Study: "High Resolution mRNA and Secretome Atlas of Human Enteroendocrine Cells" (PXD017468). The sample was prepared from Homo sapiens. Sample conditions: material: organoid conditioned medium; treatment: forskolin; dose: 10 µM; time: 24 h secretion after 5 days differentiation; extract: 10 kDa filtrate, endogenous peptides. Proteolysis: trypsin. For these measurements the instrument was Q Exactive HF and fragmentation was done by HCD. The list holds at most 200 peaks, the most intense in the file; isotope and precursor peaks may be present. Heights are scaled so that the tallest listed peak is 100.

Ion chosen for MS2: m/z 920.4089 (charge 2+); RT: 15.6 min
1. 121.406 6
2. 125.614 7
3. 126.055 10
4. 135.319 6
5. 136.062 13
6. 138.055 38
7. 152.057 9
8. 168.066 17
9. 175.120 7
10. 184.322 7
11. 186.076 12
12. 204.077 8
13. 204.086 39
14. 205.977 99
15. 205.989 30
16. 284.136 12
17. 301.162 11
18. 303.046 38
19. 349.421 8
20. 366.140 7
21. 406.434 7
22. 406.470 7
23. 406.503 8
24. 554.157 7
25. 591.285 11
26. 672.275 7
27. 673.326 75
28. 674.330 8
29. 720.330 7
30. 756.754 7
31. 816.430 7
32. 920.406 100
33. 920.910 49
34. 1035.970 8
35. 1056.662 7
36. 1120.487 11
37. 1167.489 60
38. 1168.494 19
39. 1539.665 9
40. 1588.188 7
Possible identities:
1. GSRASVDSGSSEEQGGSSR 90%
Chemical formula: C68H114N26O34
Matched intensity: 47%
From protein: Polymeric immunoglobulin receptor (PIGR, P01833)
Residues: 620-638
Organism: Homo sapiens
Observed mass: 1838.803 Da
Residues the ladder does not order: G1-R3, A4-D7, S8-E12, Q14-S18
Annotation:
| m/z | ion |
|---|---|
| 175.120 | y1 |
| 284.136 | b3-NH3 |
| 301.162 | b3 |
| 591.285 | y6 |
| 673.326 | b7 |
| 674.330 | b7 iso1 |
| 720.330 | y7 |
| 920.406 | precursor(2+) |
| 920.910 | precursor(2+) iso1 |
| 1120.487 | b12 |
| 1167.489 | y12 |
| 1168.494 | y12 iso1 |
| 1539.665 | y16 |